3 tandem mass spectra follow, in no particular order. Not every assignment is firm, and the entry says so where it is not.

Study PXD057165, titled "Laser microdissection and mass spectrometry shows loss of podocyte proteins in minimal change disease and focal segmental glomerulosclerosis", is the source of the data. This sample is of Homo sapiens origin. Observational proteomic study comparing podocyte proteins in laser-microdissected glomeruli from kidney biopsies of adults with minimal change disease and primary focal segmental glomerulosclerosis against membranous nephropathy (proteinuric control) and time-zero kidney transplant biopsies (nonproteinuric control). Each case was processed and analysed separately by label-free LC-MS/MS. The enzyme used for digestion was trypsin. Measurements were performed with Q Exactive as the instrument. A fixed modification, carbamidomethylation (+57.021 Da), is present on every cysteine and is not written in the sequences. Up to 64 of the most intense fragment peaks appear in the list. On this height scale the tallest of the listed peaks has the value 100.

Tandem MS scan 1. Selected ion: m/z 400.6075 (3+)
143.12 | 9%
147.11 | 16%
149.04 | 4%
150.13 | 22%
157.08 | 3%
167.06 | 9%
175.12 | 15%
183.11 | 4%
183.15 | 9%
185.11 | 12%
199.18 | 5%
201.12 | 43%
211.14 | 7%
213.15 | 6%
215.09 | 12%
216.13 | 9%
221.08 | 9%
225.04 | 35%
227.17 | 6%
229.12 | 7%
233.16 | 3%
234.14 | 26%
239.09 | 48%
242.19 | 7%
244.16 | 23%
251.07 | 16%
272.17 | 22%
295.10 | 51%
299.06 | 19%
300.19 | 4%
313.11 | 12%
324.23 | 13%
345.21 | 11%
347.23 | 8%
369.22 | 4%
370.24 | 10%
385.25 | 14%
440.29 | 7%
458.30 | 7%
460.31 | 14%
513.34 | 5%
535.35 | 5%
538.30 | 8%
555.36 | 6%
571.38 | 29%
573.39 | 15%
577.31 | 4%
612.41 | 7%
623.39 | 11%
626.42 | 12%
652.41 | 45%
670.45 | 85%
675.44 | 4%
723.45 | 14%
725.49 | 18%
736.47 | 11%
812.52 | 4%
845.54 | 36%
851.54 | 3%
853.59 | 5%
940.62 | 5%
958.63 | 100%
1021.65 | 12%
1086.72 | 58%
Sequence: no reliable match

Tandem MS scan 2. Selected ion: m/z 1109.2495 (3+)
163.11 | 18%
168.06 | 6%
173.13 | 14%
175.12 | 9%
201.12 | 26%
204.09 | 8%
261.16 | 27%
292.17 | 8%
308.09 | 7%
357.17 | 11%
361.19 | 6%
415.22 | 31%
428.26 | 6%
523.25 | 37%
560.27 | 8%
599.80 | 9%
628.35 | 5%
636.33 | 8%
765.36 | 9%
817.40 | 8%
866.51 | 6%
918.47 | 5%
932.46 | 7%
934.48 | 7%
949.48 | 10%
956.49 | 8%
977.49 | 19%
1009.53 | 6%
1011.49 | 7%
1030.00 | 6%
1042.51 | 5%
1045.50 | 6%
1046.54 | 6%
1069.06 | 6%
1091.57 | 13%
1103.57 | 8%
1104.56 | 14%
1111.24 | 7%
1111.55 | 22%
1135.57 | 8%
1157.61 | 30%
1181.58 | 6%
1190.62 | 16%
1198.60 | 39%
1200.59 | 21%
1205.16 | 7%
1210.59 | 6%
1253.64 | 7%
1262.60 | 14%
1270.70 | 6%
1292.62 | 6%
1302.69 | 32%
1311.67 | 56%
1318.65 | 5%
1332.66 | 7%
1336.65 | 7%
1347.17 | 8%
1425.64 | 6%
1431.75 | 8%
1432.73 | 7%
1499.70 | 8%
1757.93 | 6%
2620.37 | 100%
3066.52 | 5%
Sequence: SIVDYKPN[+0.9840]LDLLEQQHQLIQEALIFDNK
ID confidence: more likely than not, 80%
What each peak is: 261.16 [y2]; 523.25 [y4]; 636.33 [y5]; 977.49 [y16^2+]; 2620.37 [y22]; 201.12 [b2]; 415.22 [b4]; 918.47 [b8]; 1757.93 [b15]; 1253.64 [b21^2+]; 932.46 [y8-NH3]; 560.27 [b5-H2O]; 173.13 [a2]; 1103.57 [p-NH3^3+]

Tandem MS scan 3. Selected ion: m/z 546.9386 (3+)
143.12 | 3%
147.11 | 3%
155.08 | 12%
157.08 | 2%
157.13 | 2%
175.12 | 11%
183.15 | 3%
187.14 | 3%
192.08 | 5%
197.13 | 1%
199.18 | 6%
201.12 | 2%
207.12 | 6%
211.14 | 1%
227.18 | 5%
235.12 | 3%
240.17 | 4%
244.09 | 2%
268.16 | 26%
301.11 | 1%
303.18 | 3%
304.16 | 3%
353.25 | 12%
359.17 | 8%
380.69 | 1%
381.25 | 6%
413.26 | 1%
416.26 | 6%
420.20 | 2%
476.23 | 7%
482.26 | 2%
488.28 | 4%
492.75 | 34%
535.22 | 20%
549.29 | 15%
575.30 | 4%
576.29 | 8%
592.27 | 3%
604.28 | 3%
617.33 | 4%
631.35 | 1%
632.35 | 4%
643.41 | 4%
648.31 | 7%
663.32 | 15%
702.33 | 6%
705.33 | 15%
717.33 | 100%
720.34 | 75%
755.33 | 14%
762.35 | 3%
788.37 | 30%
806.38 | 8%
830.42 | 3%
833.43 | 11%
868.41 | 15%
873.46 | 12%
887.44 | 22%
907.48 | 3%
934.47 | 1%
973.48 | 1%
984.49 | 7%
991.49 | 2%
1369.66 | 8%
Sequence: [+26.0157]-AHGQDLGTLGSCLQR
ID confidence: highly likely, 85%
What each peak is: 175.12 [y1]; 303.18 [y2]; 416.26 [y3]; 576.29 [y4]; 663.32 [y5]; 720.34 [y6]; 833.43 [y7]; 934.47 [y8]; 991.49 [y9]; 235.12 [b2]; 420.20 [b4]; 535.22 [b5]; 648.31 [b6]; 705.33 [b7]; 806.38 [b8]; 702.33 [y6-H2O]; 973.48 [y9-H2O]; 788.37 [b8-H2O]; 207.12 [a2]; 301.11 [internal GQD]